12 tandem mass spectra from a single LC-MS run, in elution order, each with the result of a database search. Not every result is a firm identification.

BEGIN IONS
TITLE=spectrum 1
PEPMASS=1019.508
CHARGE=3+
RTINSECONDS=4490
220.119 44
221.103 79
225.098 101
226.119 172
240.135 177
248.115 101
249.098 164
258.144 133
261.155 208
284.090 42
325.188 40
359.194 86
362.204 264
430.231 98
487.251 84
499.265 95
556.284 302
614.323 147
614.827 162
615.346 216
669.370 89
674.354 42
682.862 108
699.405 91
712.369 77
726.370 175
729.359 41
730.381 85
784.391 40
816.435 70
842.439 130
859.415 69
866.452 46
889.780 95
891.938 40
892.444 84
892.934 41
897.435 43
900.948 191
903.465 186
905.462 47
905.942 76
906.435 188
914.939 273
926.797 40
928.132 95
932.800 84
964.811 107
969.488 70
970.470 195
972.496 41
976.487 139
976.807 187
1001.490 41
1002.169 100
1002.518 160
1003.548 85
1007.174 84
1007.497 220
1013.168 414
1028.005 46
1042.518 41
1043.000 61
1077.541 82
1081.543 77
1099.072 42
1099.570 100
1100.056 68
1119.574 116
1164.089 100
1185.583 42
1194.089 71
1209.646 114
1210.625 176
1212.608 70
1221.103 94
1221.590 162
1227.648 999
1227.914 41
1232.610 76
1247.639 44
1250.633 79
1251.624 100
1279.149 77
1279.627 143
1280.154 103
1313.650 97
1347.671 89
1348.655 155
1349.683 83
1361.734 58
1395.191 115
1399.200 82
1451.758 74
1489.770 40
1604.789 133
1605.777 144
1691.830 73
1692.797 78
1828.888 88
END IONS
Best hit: KETAGKDELFQLEDSHPQVSFIGHTNK as its M+1 isotope (prob. 99%)
Modified residues: none
Matched peaks: 1227.648 (y11) | 1013.168 (p-18^3) | 556.284 (y5) | 914.939 (b16^2) | 362.204 (y3) | 615.346 (b6) | 261.155 (y2) | 906.435 (b16-17^2) | 903.465 (y8) | 240.135 (b2-18) | 1210.625 (y11-17) | 726.370 (y13^2) | 226.119 (internal-PQ) | 614.827 (y11^2 isotope) | 1002.518 (y9) | 614.323 (y11^2) | 976.487 (y26^3) | 258.144 (b2) | 1604.789 (b14) | 1119.574 (b10) | 1209.646 (y11-18) | 682.862 (y12^2) | 225.098 (internal-SH) | 1099.570 (y19^2 isotope) | 430.231 (b4) | 1313.650 (y23^2) | 499.265 (y4) | 1221.103 (y21^2) | 669.370 (y6) | 1347.671 (b24^2) | 1828.888 (b16) | 359.194 (b3) | 730.381 (b7) | 487.251 (b5) | 1250.633 (b22^2) | 712.369 (b7-18) | 1279.149 (b23^2) | 905.942 (b16-18^2) | 1451.758 (y13) | 1691.830 (b15) | 1194.089 (b21^2) | 816.435 (y7) | 859.415 (b8) | 1247.639 (b11) | 674.354 (y12-17^2) | 1185.583 (b21-17^2) | 1099.072 (y19^2) | 972.496 (b9) | 1042.518 (y18^2) | 325.188 (internal-PQV) | 1489.770 (b13)

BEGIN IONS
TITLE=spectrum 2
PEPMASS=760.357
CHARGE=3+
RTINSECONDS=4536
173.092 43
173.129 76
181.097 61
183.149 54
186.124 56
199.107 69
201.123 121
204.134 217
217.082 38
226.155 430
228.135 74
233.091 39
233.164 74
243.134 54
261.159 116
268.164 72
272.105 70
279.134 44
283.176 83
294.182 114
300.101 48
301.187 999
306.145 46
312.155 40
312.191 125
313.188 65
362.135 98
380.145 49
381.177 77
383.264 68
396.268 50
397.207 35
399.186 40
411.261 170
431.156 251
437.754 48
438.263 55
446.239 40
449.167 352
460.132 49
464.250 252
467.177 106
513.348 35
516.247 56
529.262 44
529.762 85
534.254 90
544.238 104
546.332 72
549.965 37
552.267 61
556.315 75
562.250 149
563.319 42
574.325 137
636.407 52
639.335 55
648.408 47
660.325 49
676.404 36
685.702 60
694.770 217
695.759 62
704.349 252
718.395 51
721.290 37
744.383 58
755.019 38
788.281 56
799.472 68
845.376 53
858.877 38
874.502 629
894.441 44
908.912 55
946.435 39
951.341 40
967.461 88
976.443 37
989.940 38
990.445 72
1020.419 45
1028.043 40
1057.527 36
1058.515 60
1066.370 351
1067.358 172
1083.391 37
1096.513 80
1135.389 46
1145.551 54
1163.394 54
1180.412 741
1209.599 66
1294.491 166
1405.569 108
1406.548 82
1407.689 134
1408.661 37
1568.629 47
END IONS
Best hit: C[Pyro-carbamidomethyl]GVC[Carbamidomethyl]GDRYDNPKPTLVYPGK (prob. 70%); alternatively anything else (prob. 30%)
Matched peaks: 301.187 (y3) | 1180.412 (b10) | 874.502 (y8) | 1066.370 (b9) | 464.250 (y4) | 694.770 (b12-17^2) | 204.134 (y2) | 411.261 (internal-PTLV) | 574.325 (internal-PTLVY) | 312.191 (internal-PTL) | 294.182 (internal-PTL-18) | 1405.569 (b12) | 283.176 (y3-18) | 990.445 (b17^2 isotope) | 272.105 (a3) | 788.281 (b7) | 186.124 (y2-18) | 1163.394 (b10-17) | 636.407 (internal-PKPTLV) | 460.132 (b4) | 437.754 (y8^2) | 300.101 (b3) | 563.319 (y5) | 446.239 (y4-18) | 951.341 (b8) | 989.940 (b17^2) | 858.877 (b15^2) | 676.404 (y6)

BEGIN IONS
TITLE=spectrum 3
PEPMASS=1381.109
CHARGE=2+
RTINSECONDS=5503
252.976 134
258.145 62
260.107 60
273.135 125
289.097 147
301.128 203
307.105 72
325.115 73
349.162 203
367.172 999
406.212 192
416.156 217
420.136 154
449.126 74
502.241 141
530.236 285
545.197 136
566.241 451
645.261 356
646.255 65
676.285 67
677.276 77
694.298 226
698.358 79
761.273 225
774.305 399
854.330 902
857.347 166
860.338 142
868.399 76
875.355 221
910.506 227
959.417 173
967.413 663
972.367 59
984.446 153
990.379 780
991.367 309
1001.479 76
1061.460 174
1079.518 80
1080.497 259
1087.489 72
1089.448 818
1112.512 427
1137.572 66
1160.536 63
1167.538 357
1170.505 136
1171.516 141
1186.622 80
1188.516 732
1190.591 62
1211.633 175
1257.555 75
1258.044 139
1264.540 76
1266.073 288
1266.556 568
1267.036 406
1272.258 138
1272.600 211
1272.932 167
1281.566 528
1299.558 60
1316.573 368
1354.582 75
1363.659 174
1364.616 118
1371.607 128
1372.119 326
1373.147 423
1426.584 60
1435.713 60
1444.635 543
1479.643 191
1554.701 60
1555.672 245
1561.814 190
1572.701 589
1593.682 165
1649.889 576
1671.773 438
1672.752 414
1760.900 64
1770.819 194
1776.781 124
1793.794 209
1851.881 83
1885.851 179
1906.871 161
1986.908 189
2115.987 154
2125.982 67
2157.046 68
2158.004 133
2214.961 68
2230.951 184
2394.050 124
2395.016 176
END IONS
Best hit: TQHYDETDVVQYNSLLC[Carbamidomethyl]QC[Carbamidomethyl]MQK as its M+1 isotope (prob. 99%)
Modified residues: carbamidomethylation on C17 and carbamidomethylation on C19
Matched peaks: 367.172 (b3) | 854.330 (y6) | 1089.448 (b9) | 990.379 (b8) | 1188.516 (b10) | 967.413 (y7) | 1572.701 (y12) | 1444.635 (y11) | 1281.566 (y10) | 566.241 (y4) | 1671.773 (y13) | 774.305 (b6) | 1316.573 (b11) | 1167.538 (y9) | 645.261 (b5) | 1372.119 (p-18^2 isotope) | 530.236 (b4) | 1080.497 (y8) | 1555.672 (y12-17) | 694.298 (y5) | 875.355 (b7) | 416.156 (internal-HYD) | 1793.794 (b15) | 349.162 (b3-18) | 301.128 (internal-HY) | 1770.819 (y14) | 406.212 (y3) | 1479.643 (b12) | 1986.908 (y16) | 2230.951 (y18) | 1885.851 (y15) | 1061.460 (a9) | 857.347 (b7-18) | 1593.682 (b13) | 1906.871 (b16) | 420.136 (internal-QC[Carbamidomethyl]M) | 289.097 (internal-C[Carbamidomethyl]Q) | 502.241 (a4) | 1171.516 (b10-18 isotope) | 545.197 (internal-HYDE) | 1170.505 (b10-18) | 1371.607 (p-18^2) | 273.135 (internal-HY-28) | 1776.781 (b15-17) | 2394.050 (y19) | 677.276 (y5-17) | 1264.540 (y10-17) | 449.126 (internal-C[Carbamidomethyl]QC[Carbamidomethyl]) | 258.145 (y2-17) | 1299.558 (b11-17) | 260.107 (internal-MQ) | 1554.701 (y12-18) | 972.367 (b8-18)

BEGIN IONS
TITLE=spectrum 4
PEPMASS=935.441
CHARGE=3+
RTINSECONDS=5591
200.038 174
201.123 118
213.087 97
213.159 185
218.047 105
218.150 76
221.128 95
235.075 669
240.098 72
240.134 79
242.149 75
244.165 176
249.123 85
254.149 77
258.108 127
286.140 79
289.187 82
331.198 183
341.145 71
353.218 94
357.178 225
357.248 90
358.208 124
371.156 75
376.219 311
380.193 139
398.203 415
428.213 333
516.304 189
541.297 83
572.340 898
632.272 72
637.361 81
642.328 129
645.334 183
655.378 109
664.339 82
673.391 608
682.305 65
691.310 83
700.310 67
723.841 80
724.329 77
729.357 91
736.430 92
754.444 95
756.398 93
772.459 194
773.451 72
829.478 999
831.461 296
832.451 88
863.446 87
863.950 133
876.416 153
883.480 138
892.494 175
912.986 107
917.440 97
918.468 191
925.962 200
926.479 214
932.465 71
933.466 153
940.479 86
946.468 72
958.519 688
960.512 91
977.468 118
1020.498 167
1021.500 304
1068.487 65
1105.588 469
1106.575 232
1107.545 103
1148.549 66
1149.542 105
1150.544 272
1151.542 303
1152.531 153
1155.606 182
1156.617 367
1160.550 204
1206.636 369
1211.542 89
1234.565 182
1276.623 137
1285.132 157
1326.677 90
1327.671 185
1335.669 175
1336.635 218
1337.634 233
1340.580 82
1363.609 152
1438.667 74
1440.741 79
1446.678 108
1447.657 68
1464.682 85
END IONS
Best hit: SM[Oxidation]PDGKPFSFTEQETFEGVTPVSAAK as its M+1 isotope (prob. 98%)
Modified residues: oxidation on M2
Matched peaks: 829.478 (y9) | 572.340 (y6) | 958.519 (y10) | 235.075 (b2) | 673.391 (y7) | 1105.588 (y11) | 398.203 (internal-PDGK) | 1206.636 (y12) | 376.219 (y4) | 772.459 (y8) | 1335.669 (y13) | 1285.132 (y24^2) | 1276.623 (y24-17^2) | 642.328 (internal-PDGKPF) | 358.208 (y4-18) | 201.123 (y2-17) | 655.378 (y7-18) | 754.444 (y8-18) | 1211.542 (b11) | 289.187 (y3) | 1340.580 (b12) | 286.140 (internal-EGV) | 218.150 (y2) | 632.272 (b6)

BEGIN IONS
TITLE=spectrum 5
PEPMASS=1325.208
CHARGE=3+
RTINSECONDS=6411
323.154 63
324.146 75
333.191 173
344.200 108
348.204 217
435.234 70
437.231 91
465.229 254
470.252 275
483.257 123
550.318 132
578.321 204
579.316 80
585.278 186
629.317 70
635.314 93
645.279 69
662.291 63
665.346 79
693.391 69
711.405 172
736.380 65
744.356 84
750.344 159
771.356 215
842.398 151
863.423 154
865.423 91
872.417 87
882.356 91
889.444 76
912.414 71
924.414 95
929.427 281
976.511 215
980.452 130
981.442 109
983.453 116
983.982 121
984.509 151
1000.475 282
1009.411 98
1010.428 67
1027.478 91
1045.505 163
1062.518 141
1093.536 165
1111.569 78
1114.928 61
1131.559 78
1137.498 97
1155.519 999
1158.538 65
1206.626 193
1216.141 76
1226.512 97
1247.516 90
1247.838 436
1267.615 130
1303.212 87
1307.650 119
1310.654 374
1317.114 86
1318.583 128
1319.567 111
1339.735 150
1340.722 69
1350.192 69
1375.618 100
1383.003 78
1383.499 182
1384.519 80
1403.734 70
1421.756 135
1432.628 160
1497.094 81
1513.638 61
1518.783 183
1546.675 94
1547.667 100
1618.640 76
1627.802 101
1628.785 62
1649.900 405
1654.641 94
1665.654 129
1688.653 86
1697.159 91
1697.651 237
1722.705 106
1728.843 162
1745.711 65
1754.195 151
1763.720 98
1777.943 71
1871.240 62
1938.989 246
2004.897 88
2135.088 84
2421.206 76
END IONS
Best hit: VMPHISAEDLLSC[Carbamidomethyl]C[Carbamidomethyl]ETC[Carbamidomethyl]GM[Oxidation]GC[Carbamidomethyl]NGGYPESAWDHWK as its M+3 isotope (prob. 95%)
Modified residues: carbamidomethylation on C13, carbamidomethylation on C14, carbamidomethylation on C17, oxidation on M19 and carbamidomethylation on C21
Matched peaks: 1155.519 (y9) | 929.427 (y7) | 470.252 (y3) | 465.229 (b4) | 1697.651 (y29^2 isotope) | 348.204 (internal-PHI) | 771.356 (y5) | 578.321 (b5) | 1206.626 (b11) | 585.278 (y4) | 1383.499 (y23^2 isotope) | 333.191 (y2) | 1093.536 (b10) | 1432.628 (y12) | 842.398 (y6) | 550.318 (a5) | 980.452 (b9) | 1318.583 (y10) | 1547.667 (y13 isotope) | 1375.618 (y11) | 1763.720 (y15) | 1137.498 (y9-18) | 1546.675 (y13) | 635.314 (internal-PHISAE) | 865.423 (b8) | 882.356 (y15^2) | 437.231 (a4) | 1697.159 (y29^2) | 1688.653 (y29-17^2) | 665.346 (b6) | 1383.003 (y23^2) | 435.234 (internal-PHIS) | 1745.711 (y15-18) | 736.380 (b7) | 1114.928 (y19^2)

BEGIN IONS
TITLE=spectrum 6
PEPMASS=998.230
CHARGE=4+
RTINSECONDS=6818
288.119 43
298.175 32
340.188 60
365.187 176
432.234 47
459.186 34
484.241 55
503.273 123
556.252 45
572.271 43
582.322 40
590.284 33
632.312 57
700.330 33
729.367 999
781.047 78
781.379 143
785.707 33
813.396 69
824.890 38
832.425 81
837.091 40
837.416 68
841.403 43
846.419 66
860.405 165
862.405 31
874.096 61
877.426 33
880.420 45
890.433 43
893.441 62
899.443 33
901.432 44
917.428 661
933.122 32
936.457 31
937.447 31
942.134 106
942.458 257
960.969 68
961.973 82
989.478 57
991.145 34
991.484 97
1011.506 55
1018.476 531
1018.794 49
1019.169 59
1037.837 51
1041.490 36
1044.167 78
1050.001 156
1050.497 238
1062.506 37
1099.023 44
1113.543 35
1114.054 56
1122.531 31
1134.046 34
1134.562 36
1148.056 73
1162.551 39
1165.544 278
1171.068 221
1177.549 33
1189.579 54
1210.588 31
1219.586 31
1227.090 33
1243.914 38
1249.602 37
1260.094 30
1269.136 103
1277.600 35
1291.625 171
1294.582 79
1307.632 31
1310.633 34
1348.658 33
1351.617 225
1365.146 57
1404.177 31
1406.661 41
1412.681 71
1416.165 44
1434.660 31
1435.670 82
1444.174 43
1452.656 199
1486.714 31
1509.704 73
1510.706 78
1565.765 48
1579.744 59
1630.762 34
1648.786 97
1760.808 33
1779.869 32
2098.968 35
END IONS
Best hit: NKPEISYPTQFEHTIHVGFDPVTGEFTGMPEAWAR as its M+1 isotope (prob. 99%)
Modified residues: none
Matched peaks: 729.367 (y6) | 917.428 (y8) | 1018.476 (y9) | 1165.544 (y10) | 1351.617 (y12) | 1171.068 (b20^2) | 1452.656 (y13) | 365.187 (y6^2) | 860.405 (y7) | 781.379 (b20^3 isotope) | 503.273 (y4) | 942.134 (b25^3) | 1269.136 (b22^2) | 1648.786 (y15) | 991.484 (b26^3 isotope) | 961.973 (b16^2) | 1435.670 (y13-18 isotope) | 832.425 (b7) | 1294.582 (y11) | 781.047 (b20^3) | 1412.681 (b25^2) | 813.396 (b21^3) | 846.419 (b22^3) | 893.441 (b15^2) | 340.188 (internal-PEI) | 632.312 (y5) | 1114.054 (b19^2 isotope) | 1011.506 (b17^2) | 484.241 (internal-PVTGE) | 432.234 (y3) | 1416.165 (y25^2) | 288.119 (internal-TGE) | 582.322 (b5) | 1162.551 (b20-17^2) | 824.890 (y15^2) | 1249.602 (y33^3) | 1113.543 (b19^2) | 1630.762 (b29^2) | 1310.633 (b23-18^2) | 991.145 (b26^3) | 590.284 (internal-PEISY) | 298.175 (internal-PVT) | 937.447 (y33^4) | 1434.660 (y13-18) | 1219.586 (b21^2) | 1404.177 (b25-17^2) | 1210.588 (b21-18^2)

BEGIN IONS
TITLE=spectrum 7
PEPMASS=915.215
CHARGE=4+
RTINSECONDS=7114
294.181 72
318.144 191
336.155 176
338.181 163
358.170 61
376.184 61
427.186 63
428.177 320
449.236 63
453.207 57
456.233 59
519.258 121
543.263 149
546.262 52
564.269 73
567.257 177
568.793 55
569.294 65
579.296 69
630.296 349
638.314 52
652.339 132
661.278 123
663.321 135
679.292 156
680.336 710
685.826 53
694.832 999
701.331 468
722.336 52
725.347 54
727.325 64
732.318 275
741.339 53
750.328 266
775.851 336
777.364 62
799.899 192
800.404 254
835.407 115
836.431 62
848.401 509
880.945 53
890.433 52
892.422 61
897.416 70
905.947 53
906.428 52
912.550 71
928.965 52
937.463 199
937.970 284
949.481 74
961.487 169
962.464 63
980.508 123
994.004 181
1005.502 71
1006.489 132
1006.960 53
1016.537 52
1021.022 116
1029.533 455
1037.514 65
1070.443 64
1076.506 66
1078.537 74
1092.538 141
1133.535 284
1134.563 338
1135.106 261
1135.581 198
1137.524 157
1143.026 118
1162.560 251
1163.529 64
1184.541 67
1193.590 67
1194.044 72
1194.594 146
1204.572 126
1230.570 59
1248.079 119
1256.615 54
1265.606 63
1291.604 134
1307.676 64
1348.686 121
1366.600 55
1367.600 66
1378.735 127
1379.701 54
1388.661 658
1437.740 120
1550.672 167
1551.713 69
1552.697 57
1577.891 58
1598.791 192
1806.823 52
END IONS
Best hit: SHLDNLPDLSKLPDVDGGLAPLPSAGDLFASSSGHR as its M+2 isotope (prob. 99%)
Modified residues: none
Matched peaks: 694.832 (y14^2) | 680.336 (b6) | 1388.661 (y14) | 848.401 (y8) | 701.331 (y7) | 1029.533 (b20^2) | 630.296 (y6) | 428.177 (internal-PSAGD) | 937.970 (b18^2 isotope) | 1133.535 (y11) | 800.404 (y16^2 isotope) | 937.463 (b18^2) | 799.899 (y16^2) | 1598.791 (y16) | 994.004 (b19^2) | 567.257 (b5) | 961.487 (y9) | 338.181 (b3) | 543.263 (y5) | 1092.538 (b10) | 663.321 (b6-17) | 1291.604 (y13) | 652.339 (a6) | 1006.489 (y21^2) | 1204.572 (y12) | 1021.022 (b20-17^2) | 835.407 (y17^2) | 1005.502 (b9) | 1076.506 (y10) | 427.186 (internal-PDVD) | 892.422 (b8) | 376.184 (internal-DLF) | 456.233 (y4) | 453.207 (b4) | 685.826 (y14-18^2) | 928.965 (b18-17^2)

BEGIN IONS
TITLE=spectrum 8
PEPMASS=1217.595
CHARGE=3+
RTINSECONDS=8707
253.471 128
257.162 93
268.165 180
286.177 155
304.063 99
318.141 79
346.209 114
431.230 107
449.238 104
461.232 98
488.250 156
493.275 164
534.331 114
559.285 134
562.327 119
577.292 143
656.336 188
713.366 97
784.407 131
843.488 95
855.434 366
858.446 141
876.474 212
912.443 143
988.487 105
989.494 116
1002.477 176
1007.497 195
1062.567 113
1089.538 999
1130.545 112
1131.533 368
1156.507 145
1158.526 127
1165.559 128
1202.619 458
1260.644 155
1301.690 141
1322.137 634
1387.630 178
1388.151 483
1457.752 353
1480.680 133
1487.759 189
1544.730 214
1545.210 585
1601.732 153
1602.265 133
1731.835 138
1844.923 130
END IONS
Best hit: LATYLGAWMPTDNKDGALDEGEVISFAQYFAQK as its M+1 isotope (prob. 98%)
Modified residues: none
Matched peaks: 1089.538 (y9) | 1322.137 (y24^2) | 1202.619 (y10) | 855.434 (y7) | 1544.730 (y28^2) | 876.474 (b8) | 1007.497 (b9) | 1487.759 (y13) | 656.336 (y5) | 268.165 (b3-18) | 1387.630 (y25^2) | 493.275 (y4) | 286.177 (b3) | 1301.690 (y11) | 858.446 (b8-18) | 1731.835 (y15) | 1480.680 (y26^2) | 784.407 (y6) | 1844.923 (y16) | 1165.559 (y21^2) | 562.327 (b5) | 989.494 (b9-18) | 534.331 (a5) | 346.209 (y3) | 431.230 (b4-18) | 449.238 (b4) | 257.162 (y2-18)

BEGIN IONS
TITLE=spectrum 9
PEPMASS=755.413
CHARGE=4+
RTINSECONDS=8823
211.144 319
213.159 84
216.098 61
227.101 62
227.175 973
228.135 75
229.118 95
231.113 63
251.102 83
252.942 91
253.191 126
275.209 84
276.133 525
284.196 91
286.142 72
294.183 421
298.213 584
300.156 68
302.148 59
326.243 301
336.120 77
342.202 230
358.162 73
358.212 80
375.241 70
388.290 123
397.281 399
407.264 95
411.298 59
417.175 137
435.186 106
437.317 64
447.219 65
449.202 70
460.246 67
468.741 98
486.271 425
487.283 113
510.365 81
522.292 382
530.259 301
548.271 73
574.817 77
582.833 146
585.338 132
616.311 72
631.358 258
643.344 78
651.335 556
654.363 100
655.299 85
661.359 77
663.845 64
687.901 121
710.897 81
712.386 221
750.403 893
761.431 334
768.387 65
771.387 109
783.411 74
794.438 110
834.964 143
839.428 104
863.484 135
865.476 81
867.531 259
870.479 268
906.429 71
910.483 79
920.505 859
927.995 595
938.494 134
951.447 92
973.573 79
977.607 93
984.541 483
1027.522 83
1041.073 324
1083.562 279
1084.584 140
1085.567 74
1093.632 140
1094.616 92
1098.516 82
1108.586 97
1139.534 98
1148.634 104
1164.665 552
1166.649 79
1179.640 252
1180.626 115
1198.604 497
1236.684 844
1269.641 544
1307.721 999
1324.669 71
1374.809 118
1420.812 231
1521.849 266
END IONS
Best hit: IIVAINKDPEAPIFQVADYGLVEDLFK as its M+1 isotope (prob. 99%)
Modified residues: none
Matched peaks: 227.175 (b2) | 750.403 (y6) | 920.505 (y8) | 651.335 (y5) | 1164.665 (b11) | 1269.641 (y11) | 276.133 (internal-FQ) | 1198.604 (y10) | 486.271 (internal-PIFQ) | 294.183 (y2) | 397.281 (b4) | 522.292 (y4) | 761.431 (b14^2) | 211.144 (internal-PI) | 326.243 (b3) | 1083.562 (y9) | 1521.849 (b14) | 867.531 (b8) | 631.358 (b12^2) | 342.202 (internal-LVE) | 582.833 (b11^2) | 1093.632 (b10) | 863.484 (y7) | 585.338 (internal-PIFQV) | 687.901 (b13^2) | 1374.809 (b13) | 229.118 (internal-VE) | 407.264 (y3) | 284.196 (internal-IVA) | 213.159 (internal-IV) | 1027.522 (y18^2) | 510.365 (b5) | 358.212 (internal-PIF) | 336.120 (internal-DYG) | 228.135 (internal-IN) | 358.162 (internal-EDL) | 286.142 (internal-VAD) | 449.202 (internal-VADY) | 227.101 (internal-PE)

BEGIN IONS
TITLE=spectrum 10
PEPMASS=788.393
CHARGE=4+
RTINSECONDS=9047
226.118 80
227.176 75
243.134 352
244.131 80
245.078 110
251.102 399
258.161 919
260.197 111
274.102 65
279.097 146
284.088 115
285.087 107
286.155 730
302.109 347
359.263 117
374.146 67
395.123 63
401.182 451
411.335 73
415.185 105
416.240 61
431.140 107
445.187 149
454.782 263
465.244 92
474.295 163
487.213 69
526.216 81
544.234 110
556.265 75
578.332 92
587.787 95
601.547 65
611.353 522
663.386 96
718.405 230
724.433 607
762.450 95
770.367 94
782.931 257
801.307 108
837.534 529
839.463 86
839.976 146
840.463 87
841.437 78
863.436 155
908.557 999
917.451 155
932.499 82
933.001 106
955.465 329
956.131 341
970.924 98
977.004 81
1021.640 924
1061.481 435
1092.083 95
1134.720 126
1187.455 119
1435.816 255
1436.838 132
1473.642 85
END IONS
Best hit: VWDYYDKDNSGEIEGDEILALLHDVLK as its M+1 isotope (prob. 95%)
Modified residues: none
Matched peaks: 908.557 (y8) | 1021.640 (y9) | 258.161 (a2) | 286.155 (b2) | 724.433 (y6) | 611.353 (y5) | 401.182 (b3) | 251.102 (internal-DY-28) | 243.134 (internal-EI) | 955.465 (y25^3) | 454.782 (y8^2) | 782.931 (y14^2) | 1435.816 (y13) | 718.405 (y13^2) | 474.295 (y4) | 279.097 (internal-DY) | 1134.720 (y10) | 359.263 (y3) | 260.197 (y2) | 245.078 (internal-DE) | 431.140 (internal-EGDE) | 933.001 (y17^2 isotope) | 415.185 (internal-IEGD) | 465.244 (internal-LHDV) | 839.463 (y15^2) | 932.499 (y17^2) | 244.131 (internal-DK) | 227.176 (internal-IL) | 274.102 (internal-SGE)

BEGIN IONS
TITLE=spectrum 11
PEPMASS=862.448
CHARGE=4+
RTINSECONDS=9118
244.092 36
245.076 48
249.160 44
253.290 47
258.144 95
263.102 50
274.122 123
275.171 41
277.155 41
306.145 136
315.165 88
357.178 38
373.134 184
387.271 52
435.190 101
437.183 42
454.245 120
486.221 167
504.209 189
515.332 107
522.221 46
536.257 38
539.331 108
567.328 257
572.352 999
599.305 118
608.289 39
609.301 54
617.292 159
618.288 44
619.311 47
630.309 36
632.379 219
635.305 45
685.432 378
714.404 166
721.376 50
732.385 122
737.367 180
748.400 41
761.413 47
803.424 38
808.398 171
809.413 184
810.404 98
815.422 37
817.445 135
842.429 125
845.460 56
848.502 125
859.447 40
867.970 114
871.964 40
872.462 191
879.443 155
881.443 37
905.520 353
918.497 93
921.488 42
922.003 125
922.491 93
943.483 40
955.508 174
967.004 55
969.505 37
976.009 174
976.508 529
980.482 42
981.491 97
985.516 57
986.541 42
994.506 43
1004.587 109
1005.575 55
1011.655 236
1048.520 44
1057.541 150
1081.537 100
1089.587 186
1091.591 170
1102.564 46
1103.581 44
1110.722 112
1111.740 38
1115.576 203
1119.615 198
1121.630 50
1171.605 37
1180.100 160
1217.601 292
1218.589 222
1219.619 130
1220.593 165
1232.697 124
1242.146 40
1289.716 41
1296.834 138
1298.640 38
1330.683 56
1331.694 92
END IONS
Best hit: DEQLLKDIFDLYDTTGSEKIDVGYLGQVLR as its M+3 isotope (prob. 99%)
Modified residues: none
Matched peaks: 572.352 (y5) | 976.508 (y18^2 isotope) | 685.432 (y6) | 905.520 (y8) | 1217.601 (b10) | 1119.615 (y10) | 373.134 (b3) | 955.508 (b8) | 976.009 (y18^2) | 486.221 (b4) | 1220.593 (b21^2) | 1057.541 (y19^2) | 817.445 (y15^2) | 842.429 (b7) | 848.502 (y7) | 1232.697 (y11) | 599.305 (b5) | 867.970 (y16^2) | 1004.587 (y9) | 515.332 (y4) | 435.190 (internal-DVGY) | 258.144 (internal-EK) | 918.497 (y17^2) | 1331.694 (b11 isotope) | 1330.683 (b11) | 967.004 (y18-18^2) | 609.301 (b10^2) | 387.271 (y3) | 263.102 (internal-FD) | 245.076 (b2) | 1102.564 (b9) | 249.160 (internal-LY-28) | 1048.520 (y19-18^2) | 277.155 (internal-LY) | 859.447 (y16-17^2) | 1298.640 (b23^2) | 1171.605 (y21^2)

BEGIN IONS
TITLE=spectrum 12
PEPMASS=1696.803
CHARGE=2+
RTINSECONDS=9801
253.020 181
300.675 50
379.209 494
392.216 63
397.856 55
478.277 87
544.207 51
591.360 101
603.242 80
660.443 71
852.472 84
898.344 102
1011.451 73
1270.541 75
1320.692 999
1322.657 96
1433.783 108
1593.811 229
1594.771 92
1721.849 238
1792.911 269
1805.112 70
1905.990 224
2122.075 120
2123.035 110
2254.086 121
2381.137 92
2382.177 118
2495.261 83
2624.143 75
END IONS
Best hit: YDANYDGVIQMSELAQC[Carbamidomethyl]LPLEENFLVGFR as its M+1 isotope (prob. 90%)
Modified residues: carbamidomethylation on C17
Matched peaks: 1320.692 (y11) | 379.209 (y3) | 1792.911 (y15) | 1593.811 (y13) | 1905.990 (y16) | 2122.075 (y18) | 1433.783 (y12) | 591.360 (y5) | 478.277 (y4) | 852.472 (y7) | 1270.541 (b11) | 1011.451 (b9)

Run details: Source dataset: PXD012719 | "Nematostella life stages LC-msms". The material is from Nematostella vectensis. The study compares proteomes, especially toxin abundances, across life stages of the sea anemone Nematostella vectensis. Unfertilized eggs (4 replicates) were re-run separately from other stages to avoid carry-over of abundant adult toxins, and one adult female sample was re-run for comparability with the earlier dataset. Protease used: trypsin. The spectra come from Q Exactive, and fragmentation was by HCD.